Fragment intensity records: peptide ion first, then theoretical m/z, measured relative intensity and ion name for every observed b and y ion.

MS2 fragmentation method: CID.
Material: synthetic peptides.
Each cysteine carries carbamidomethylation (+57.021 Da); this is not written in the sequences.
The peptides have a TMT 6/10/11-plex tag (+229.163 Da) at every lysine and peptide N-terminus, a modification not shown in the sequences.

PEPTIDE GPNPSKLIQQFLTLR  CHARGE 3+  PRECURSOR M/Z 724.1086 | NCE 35
picco 633.403: 999 b8^2+
picco 576.861: 930 b7^2+
picco 942.061: 930 b13^2+
picco 761.461: 861 b10^2+
picco 837.019: 861 y12^2+
picco 697.432: 758 b9^2+
picco 891.538: 689 b12^2+
picco 905.520: 655 y7
picco 998.603: 620 b14^2+
picco 520.319: 586 b6^2+
picco 498.287: 413 b3
picco 834.995: 379 b11^2+
picco 1018.604: 344 y8
picco 777.462: 276 y6
picco 649.403: 207 y5
picco 1131.688: 207 y9
picco 287.192: 138 b1
picco 389.251: 138 y3
picco 502.335: 103 y4
picco 682.372: 103 b5
picco 744.977: 103 y10^2+
picco 894.041: 103 y13^2+
picco 288.203: 69 y2
picco 595.340: 69 b4
picco 788.493: 69 y11^2+
picco 453.264: 34 y7^2+
picco 1265.798: 34 b8

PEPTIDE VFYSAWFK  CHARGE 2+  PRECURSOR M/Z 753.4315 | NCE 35
picco 1177.624: 999 y7
picco 709.423: 729 y3
picco 523.344: 709 y2
picco 867.493: 699 y5
picco 329.239: 579 b1
picco 1030.556: 559 y6
picco 476.307: 529 b2
picco 639.370: 529 b3
picco 797.440: 480 b5
picco 780.461: 460 y4
picco 726.402: 450 b4
picco 376.276: 380 y1
picco 983.519: 360 b6
picco 1130.587: 210 b7
picco 589.316: 10 y7^2+

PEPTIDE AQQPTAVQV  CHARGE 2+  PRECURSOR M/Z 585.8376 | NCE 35
picco 925.530: 999 b7
picco 826.462: 416 b6
picco 246.145: 312 y2
picco 557.324: 271 b3
picco 345.213: 146 y3
picco 614.351: 146 y6
picco 755.425: 62 b5
picco 429.266: 42 b2
picco 416.250: 21 y4
picco 742.409: 21 y7

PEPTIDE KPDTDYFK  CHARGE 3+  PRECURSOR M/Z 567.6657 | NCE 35
picco 400.258: 999 b3^2+
picco 508.295: 759 b5^2+
picco 686.407: 330 y3
picco 902.482: 270 y5
picco 523.344: 90 y2
picco 1114.562: 90 y7
picco 294.218: 80 b1^2+
picco 376.276: 70 y1
picco 509.258: 70 y6^2+
picco 587.428: 70 b1
picco 589.827: 60 b6^2+
picco 663.361: 40 b7^2+
picco 450.781: 30 b4^2+
picco 801.434: 30 y4
picco 557.785: 20 y7^2+
picco 799.508: 20 b3
picco 1015.582: 20 b5

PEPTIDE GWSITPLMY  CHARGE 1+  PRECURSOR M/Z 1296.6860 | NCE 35
picco 774.435: 999 b5
picco 1115.612: 599 b8
picco 984.572: 430 b7
picco 673.387: 390 b4
picco 560.303: 280 b3
picco 473.271: 90 b2
picco 523.258: 20 y4
picco 871.488: 20 b6
picco 624.306: 10 y5
picco 1010.502: 10 y8

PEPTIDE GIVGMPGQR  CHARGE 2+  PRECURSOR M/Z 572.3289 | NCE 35
picco 687.406: 999 b5
picco 744.382: 430 y7
picco 556.366: 410 b4
picco 400.276: 350 b2
picco 645.314: 300 y6
picco 457.252: 290 y4
picco 499.344: 280 b3
picco 969.539: 210 b8
picco 372.695: 170 y7^2+
picco 287.192: 140 b1
picco 175.119: 100 y1
picco 857.466: 100 y8
picco 841.480: 80 b7
picco 588.292: 40 y5
picco 229.130: 10 y4^2+
picco 303.178: 10 y2
picco 360.199: 10 y3
picco 784.459: 10 b6

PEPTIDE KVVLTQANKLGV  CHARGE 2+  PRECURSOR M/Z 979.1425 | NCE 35
picco 835.550: 999 b9^2+
picco 892.092: 919 b10^2+
picco 587.428: 320 b1
picco 920.603: 270 b11^2+
picco 785.565: 250 b3
picco 898.649: 240 b4
picco 686.497: 220 b2
picco 1172.720: 200 y9
picco 1059.636: 190 y8
picco 1271.788: 190 y10
picco 1370.857: 190 y11
picco 645.450: 130 y4
picco 830.530: 130 y6
picco 1127.755: 120 b6
picco 759.493: 110 y5
picco 1312.835: 110 b8
picco 958.588: 90 y7
picco 1198.792: 90 b7
picco 999.697: 70 b5
picco 1783.177: 30 b10
picco 586.864: 20 y9^2+
picco 656.921: 20 b8^2+
picco 685.932: 20 y11^2+
picco 599.900: 10 b7^2+

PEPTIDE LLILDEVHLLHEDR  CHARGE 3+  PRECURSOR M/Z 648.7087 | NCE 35
picco 581.855: 999 b8^2+
picco 669.331: 599 y5
picco 688.352: 539 y11^2+
picco 885.504: 529 b13^2+
picco 782.416: 480 y6
picco 1025.644: 460 b7
picco 556.247: 450 y4
picco 827.990: 450 b12^2+
picco 631.810: 430 y10^2+
picco 797.533: 430 b5
picco 638.397: 420 b9^2+
picco 926.576: 400 b6
picco 509.775: 340 y8^2+
picco 460.241: 280 y7^2+
picco 574.296: 280 y9^2+
picco 919.474: 220 y7
picco 569.422: 210 b3
picco 290.146: 200 y2
picco 694.939: 200 b10^2+
picco 763.469: 190 b11^2+
picco 419.188: 140 y3
picco 682.506: 110 b4
picco 343.254: 80 b1
picco 801.436: 80 y13^2+
picco 456.338: 70 b2
picco 391.711: 30 y6^2+
picco 744.894: 20 y12^2+
picco 1018.543: 20 y8
picco 1162.703: 20 b8
picco 1275.787: 20 b9
picco 1375.696: 20 y11
picco 1388.871: 20 b10
picco 278.627: 10 y4^2+
picco 1262.612: 10 y10

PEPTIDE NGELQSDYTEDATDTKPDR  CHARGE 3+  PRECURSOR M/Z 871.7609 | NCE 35
picco 566.812: 999 y8^2+
picco 423.256: 949 y5^2+
picco 820.902: 759 y12^2+
picco 1220.082: 609 b18^2+
picco 973.479: 539 b7
picco 1481.659: 400 b11
picco 1114.042: 250 b16^2+
picco 530.277: 240 b3
picco 1042.503: 200 y16^2+
picco 1768.771: 200 b14
picco 771.420: 180 b5
picco 845.504: 170 y5
picco 624.325: 150 y9^2+
picco 1136.542: 140 b8
picco 643.361: 130 b4
picco 1135.535: 110 y18^2+
picco 387.199: 90 y3
picco 688.846: 80 y10^2+
picco 739.370: 80 y11^2+
picco 1132.616: 80 y8
picco 531.293: 70 y7^2+
picco 858.452: 70 b6
picco 921.931: 70 y14^2+
picco 1366.632: 70 b10
picco 401.235: 60 b2
picco 1247.643: 60 y9
picco 480.769: 50 y6^2+
picco 744.457: 50 y4
picco 960.531: 50 y6
picco 985.961: 50 y15^2+
picco 344.213: 40 b1
picco 1061.579: 40 y7
picco 1237.590: 40 b9
picco 1107.024: 30 y17^2+
picco 1376.686: 30 y10
picco 1552.696: 30 b12
picco 1477.733: 20 y11
picco 1640.797: 20 y12
picco 372.732: 10 y4^2+
picco 1653.744: 10 b13

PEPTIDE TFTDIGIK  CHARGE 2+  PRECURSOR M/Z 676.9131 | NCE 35
picco 694.361: 999 b4
picco 659.465: 829 y4
picco 546.381: 380 y3
picco 376.276: 350 y1
picco 807.445: 200 b5
picco 864.466: 190 b6
picco 1022.608: 190 y7
picco 977.551: 180 b7
picco 875.540: 170 y6
picco 774.492: 140 y5
picco 331.218: 110 b1
picco 478.286: 110 b2
picco 489.360: 100 y2
picco 579.334: 100 b3
picco 330.236: 10 y4^2+

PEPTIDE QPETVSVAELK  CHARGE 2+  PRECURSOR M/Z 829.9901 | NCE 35
picco 1301.751: 999 y10
picco 358.229: 480 b1
picco 875.540: 260 y6
picco 689.440: 230 y4
picco 489.360: 220 y2
picco 376.276: 160 y1
picco 784.440: 160 b5
picco 1170.620: 160 b9
picco 1075.656: 150 y8
picco 1283.704: 130 b10
picco 584.324: 120 b3
picco 618.402: 110 y3
picco 685.372: 100 b4
picco 788.508: 80 y5
picco 970.541: 80 b7
picco 974.608: 80 y7
picco 1041.578: 80 b8
picco 871.472: 60 b6
picco 651.379: 30 y10^2+
picco 1204.699: 20 y9